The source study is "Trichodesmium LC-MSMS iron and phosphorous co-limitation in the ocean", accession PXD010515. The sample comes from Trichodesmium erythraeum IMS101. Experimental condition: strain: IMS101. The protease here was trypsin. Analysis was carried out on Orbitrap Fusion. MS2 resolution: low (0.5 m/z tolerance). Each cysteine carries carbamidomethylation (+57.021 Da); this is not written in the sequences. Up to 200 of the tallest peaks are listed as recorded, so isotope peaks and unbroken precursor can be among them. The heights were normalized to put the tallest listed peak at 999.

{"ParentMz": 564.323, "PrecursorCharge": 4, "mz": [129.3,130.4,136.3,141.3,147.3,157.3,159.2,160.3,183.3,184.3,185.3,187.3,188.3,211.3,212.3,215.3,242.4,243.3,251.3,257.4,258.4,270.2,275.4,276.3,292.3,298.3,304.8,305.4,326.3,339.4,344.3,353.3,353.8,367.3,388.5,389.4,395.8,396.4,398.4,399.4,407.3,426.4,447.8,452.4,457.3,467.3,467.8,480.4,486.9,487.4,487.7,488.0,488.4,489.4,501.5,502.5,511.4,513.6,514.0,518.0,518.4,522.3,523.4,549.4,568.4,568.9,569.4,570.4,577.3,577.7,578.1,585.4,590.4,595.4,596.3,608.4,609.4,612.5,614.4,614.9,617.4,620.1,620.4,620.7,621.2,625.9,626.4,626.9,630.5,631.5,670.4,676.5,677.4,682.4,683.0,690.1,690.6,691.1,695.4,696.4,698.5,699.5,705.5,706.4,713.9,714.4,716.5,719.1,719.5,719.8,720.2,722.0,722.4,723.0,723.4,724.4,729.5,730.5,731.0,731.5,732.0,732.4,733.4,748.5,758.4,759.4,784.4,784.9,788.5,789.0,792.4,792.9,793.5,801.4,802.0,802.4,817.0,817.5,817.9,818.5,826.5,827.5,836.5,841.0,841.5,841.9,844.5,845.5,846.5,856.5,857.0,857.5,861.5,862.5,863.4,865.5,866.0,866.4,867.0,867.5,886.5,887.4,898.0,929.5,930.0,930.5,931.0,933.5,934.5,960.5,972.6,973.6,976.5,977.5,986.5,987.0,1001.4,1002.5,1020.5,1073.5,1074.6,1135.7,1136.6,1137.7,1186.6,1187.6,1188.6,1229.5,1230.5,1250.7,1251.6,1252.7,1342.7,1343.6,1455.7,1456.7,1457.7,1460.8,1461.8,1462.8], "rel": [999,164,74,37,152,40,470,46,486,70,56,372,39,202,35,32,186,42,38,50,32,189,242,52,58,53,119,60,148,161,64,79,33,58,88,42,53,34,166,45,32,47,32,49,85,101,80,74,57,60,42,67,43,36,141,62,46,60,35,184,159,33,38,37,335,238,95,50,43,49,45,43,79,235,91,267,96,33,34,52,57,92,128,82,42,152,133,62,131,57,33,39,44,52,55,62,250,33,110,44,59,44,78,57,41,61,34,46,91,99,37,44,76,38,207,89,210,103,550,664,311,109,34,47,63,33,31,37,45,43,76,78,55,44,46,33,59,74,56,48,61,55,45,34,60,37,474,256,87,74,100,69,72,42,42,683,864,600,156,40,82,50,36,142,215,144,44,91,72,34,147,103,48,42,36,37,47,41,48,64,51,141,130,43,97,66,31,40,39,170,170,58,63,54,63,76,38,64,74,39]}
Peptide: VSPIKPGDPIDYKDVELLKK
ID confidence: 0.99
Elemental formula: C104H172N24O31 | Monoisotopic mass: 2253.2620 Da | Explained intensity: 31% | Bond coverage: 15 of 19 | Protein match: Small ribosomal subunit protein bS18 (rpsR, Q10Y89) | Protein's organism: Trichodesmium erythraeum
Assigned peaks: 129.3: y(1)-H2O+, 866.0: y(15)++, 731.0: y(12)++, 844.5: y(7)+, 159.2: a(2)+, 187.3: b(2)+, 568.4: y(9)++, 845.5: y(7)+ isotope, 275.4: y(2)+, 930.0: y(16)++, 729.5: y(6)+, 1250.7: y(10)+, 147.3: y(1)+, 625.9: y(10)++, 972.6: y(8)+, 1135.7: y(9)+, 501.5: y(4)+, 630.5: y(5)+, 620.4: y(16)+++, 730.5: y(6)+ isotope, 973.6: y(8)+ isotope, 719.5: y(19)+++, 388.5: y(3)+, 502.5: y(4)+ isotope, 631.5: y(5)+ isotope